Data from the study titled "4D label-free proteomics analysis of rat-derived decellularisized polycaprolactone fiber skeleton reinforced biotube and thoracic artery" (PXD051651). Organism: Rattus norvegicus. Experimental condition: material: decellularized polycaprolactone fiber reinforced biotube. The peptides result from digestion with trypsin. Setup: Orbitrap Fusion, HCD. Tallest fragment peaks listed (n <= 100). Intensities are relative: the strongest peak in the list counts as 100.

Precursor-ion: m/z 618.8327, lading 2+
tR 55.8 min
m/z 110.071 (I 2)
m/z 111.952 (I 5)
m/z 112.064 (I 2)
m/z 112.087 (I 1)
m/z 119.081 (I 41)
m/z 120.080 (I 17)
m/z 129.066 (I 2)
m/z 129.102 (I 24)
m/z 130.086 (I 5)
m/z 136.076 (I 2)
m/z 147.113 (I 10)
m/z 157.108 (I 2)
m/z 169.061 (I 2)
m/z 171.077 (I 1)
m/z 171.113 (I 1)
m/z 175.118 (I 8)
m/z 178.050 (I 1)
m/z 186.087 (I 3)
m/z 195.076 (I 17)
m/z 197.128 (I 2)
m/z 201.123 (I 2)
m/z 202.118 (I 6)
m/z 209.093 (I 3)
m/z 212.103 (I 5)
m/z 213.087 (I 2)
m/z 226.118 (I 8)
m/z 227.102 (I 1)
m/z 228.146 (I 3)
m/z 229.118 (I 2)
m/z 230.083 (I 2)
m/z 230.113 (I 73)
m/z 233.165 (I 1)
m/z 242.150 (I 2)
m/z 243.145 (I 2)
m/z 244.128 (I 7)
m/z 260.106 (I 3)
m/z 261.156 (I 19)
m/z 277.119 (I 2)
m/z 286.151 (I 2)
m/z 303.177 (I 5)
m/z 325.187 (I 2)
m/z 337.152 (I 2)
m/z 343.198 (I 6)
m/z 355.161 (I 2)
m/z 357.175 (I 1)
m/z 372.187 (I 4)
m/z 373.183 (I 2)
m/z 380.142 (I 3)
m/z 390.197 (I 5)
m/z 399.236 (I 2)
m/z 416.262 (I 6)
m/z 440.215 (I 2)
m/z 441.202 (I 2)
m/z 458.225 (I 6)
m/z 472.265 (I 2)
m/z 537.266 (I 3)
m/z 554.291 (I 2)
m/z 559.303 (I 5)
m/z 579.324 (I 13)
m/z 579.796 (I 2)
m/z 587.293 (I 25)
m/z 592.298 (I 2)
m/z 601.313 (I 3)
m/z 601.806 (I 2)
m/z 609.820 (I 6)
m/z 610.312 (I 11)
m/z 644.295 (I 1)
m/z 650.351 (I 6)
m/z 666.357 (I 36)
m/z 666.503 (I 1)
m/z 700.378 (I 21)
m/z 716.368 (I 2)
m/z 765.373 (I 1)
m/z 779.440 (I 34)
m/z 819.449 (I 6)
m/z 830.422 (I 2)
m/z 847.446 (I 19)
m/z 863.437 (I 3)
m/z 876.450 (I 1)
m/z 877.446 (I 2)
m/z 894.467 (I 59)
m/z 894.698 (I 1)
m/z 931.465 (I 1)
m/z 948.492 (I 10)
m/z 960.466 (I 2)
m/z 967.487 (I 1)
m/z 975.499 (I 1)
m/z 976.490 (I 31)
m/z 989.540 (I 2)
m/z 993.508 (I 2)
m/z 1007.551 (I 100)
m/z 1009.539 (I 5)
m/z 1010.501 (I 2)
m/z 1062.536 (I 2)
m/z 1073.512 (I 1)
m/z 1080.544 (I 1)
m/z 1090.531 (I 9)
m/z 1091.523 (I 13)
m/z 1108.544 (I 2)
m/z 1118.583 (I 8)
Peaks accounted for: imm R-NH3 112.087 | imm Y 136.076 | y1-H2O 157.108 | y1 175.118 | internal LS 201.123 | a2 202.118 | b2-H2O 212.103 | b2-NH3 213.087 | internal LD 229.118 | b2 230.113 | internal QL 242.150 | y2-NH3 286.151 | y2 303.177 | b3-H2O 325.187 | b3 343.198 | internal QLD 357.175 | y3-NH3 399.236 | y3 416.262 | b4-H2O 440.215 | b4-NH3 441.202 | b4 458.225 | y9-H2O 2+ 559.303 | y4 579.324 | y5 666.357 | y6 779.440 | y7-H2O 876.450 | y7-NH3 877.446 | y7 894.467 | y8-H2O 989.540 | y8 1007.551 | b9 1062.536 | y9-NH3 1118.583
Hits: {"TQLDLSYLQR": 0.99}
Modifications: none; Chemical formula: C54H89N15O18; Cleavages seen: 8 of 9; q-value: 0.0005; Organism: Rattus norvegicus